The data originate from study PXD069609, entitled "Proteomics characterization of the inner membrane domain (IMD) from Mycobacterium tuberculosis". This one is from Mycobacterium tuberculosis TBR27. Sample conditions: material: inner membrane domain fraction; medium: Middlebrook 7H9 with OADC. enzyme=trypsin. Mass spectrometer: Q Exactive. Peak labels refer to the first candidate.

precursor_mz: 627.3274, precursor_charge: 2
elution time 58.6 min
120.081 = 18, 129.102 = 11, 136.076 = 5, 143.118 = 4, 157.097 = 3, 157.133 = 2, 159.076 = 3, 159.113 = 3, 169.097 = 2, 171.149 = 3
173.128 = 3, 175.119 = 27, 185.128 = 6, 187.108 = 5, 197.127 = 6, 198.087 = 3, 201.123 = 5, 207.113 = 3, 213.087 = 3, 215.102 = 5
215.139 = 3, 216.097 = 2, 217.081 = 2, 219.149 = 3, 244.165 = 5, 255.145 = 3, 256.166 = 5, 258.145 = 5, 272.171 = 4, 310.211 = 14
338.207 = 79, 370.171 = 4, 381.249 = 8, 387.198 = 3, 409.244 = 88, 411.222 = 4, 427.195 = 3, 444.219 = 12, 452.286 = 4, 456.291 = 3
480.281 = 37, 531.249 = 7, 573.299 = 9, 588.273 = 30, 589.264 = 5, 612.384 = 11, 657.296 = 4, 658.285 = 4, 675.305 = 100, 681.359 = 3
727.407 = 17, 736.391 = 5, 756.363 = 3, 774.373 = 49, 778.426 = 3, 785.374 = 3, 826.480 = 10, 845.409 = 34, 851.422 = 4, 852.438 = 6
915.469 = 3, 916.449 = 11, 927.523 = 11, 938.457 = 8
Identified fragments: 157.133 is int(LA-28) | 159.113 is int(VS-28) | 169.097 is int(VS-18) | 175.119 is y1 | 185.128 is int(LA) | 187.108 is int(VS) | 197.127 is a2 | 207.113 is b2-18 | 213.087 is int(PD) | 256.166 is int(LAA) | 258.145 is int(AVS) | 310.211 is a3 | 338.207 is b3 | 370.171 is y3-17 | 381.249 is a4 | 387.198 is y3 | 409.244 is b4 | 427.195 is y4-17 | 444.219 is y4 | 452.286 is a5 | 480.281 is b5 | 531.249 is y5 | 588.273 is y6 | 657.296 is y7-18 | 675.305 is y7 | 756.363 is y8-18 | 774.373 is y8 | 845.409 is y9 | 916.449 is y10
Peptide: [Gln->pyro-Glu]-QLLAAVSGSGPDR
Assignment confidence: 0.99
Next best: none
Modified residues: cyclisation to pyroglutamate on the N-terminus
Monoisotopic mass: 1252.6412 Da
Explained intensity: 74%
Bonds covered: 9 of 12
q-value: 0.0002
Observed mass: 1252.640 Da